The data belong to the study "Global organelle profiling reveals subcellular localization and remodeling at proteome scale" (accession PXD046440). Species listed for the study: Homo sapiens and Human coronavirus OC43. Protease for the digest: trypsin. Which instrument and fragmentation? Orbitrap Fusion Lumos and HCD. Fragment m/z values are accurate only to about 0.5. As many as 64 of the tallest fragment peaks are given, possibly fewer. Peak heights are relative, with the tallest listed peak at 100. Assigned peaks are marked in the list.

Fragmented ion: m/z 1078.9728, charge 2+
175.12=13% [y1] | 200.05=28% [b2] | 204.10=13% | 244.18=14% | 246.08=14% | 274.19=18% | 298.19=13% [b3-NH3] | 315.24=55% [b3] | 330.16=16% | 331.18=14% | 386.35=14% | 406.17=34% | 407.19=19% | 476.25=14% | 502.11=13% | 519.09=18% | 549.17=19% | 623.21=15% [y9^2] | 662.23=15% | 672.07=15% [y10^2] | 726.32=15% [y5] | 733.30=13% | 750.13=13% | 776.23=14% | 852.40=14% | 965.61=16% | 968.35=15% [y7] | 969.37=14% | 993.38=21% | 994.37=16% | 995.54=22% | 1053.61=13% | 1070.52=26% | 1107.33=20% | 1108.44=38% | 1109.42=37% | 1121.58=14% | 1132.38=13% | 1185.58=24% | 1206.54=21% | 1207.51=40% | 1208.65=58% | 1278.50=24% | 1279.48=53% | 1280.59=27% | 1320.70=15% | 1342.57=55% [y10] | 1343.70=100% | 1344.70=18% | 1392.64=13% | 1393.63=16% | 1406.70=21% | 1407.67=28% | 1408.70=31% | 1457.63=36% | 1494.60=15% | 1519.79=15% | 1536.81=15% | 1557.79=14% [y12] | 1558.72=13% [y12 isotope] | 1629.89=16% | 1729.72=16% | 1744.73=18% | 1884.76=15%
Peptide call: AQDVDATNPNYEIM[Oxidation]C[Carbamidomethyl]MIR, 0.70; else AQDVDATNPNYEIMC[Carbamidomethyl]M[Oxidation]IR, 0.20
The peaks do not settle the modification site.
From protein: Kinesin-like protein KIF2A (KIF2A, O00139); Residues: 185-202; Protein's organism: Homo sapiens